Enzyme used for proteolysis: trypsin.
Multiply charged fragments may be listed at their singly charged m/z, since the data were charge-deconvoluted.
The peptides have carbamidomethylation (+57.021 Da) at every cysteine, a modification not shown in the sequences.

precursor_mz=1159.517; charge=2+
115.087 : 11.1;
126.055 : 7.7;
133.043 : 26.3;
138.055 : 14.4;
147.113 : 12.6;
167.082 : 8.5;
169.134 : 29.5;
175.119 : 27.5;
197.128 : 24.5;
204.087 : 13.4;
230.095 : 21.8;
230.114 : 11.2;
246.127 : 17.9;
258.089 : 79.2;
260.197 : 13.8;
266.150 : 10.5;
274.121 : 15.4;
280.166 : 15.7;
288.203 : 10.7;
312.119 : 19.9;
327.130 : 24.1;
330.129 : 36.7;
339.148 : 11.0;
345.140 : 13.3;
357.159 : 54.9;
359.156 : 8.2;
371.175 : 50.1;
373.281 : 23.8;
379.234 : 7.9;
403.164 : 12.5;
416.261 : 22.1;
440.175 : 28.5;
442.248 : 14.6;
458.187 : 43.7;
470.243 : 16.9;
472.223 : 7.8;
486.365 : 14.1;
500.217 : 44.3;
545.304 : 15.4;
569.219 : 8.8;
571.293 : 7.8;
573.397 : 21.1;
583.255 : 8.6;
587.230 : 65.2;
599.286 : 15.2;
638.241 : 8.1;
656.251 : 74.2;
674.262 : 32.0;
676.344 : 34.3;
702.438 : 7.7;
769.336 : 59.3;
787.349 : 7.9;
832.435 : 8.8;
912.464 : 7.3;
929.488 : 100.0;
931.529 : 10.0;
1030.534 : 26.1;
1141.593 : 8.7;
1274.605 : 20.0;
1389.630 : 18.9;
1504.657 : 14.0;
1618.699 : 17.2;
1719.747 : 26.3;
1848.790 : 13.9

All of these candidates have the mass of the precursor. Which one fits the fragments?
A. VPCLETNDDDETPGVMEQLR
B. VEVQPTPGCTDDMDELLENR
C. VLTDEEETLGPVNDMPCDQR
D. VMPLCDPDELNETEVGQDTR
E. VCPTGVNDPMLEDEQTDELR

A
Matching b and y ions: 18 for A, 1 for B, 1 for C, 1 for D and 3 for E.

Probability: 0.99
Peak labels:
929.49,y(8)
357.16,b(3)
371.18,int. PCL
500.22,int. PCLE
676.34,y(5)
169.13,a(2)
175.12,y(1)
133.04,immonium C(cam)
1719.75,y(15)
1030.53,y(9)
197.13,b(2)
327.13,int. ETN-H2O
416.26,y(3)
1274.61,y(11)
1389.63,y(12)
1618.70,y(14)
470.24,b(4)
545.30,y(4)
599.29,b(5)
442.25,a(4)
1504.66,y(13)
1848.79,y(16)
345.14,int. ETN
403.16,int. CLE
339.15,b(3)-H2O
288.20,y(2)
832.44,y(7)
571.29,a(5)
912.46,y(8)-NH3